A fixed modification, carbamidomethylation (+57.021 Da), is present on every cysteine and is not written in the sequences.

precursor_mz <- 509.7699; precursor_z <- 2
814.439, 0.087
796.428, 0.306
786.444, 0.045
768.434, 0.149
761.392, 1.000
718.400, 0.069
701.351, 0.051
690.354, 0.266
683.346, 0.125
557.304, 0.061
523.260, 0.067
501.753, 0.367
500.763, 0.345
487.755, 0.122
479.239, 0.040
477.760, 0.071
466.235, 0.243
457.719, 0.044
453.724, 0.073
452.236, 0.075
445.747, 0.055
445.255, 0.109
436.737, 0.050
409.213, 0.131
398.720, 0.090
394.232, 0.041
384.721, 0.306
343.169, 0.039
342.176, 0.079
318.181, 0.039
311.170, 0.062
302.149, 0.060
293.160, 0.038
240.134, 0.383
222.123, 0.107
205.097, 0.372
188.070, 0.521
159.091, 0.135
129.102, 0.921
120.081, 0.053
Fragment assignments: 761.392: y6 | 240.134: b2-H2O | 205.097: y1 | 500.763: precursor-H2O^2 | 796.428: b7-H2O | 690.354: y5 | 159.091: W immonium | 683.346: b6-H2O | 398.720: b7-H2O^2 | 814.439: b7 | 342.176: b6-H2O^2 | 311.170: b3-H2O | 701.351: b6 | 436.737: y7-NH3^2 | 786.444: a7 | 318.181: y2 | 293.160: y4-H2O^2
Call: EKASRELW
Confidence in the match: 99%
Alternative assignments: -
Modifications: none
Calculated mass: 1017.5243 Da
Mass error: +0.9 ppm
Intensity explained: 48%
Bonds covered: 4 of 7
From protein: Glutathione S-transferase kappa 1 (GSTK1, Q9Y2Q3)
Taxon: Homo sapiens
Measured neutral mass: 1017.525 Da
Order taken from the database: E1-K2, S4-E6

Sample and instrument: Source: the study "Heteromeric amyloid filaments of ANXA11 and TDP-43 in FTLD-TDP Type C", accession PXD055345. The sample was prepared from Homo sapiens. Conditions of this sample: material: prefrontal cortex, sarkosyl-insoluble filament extract; clinical group: FTLD-TDP type C; extract: sarkosyl-insoluble, chymotrypsin digest; fraction: 1. The digest was prepared with chymotrypsin. The measurements used Q Exactive Plus as the mass spectrometer and HCD for fragmentation.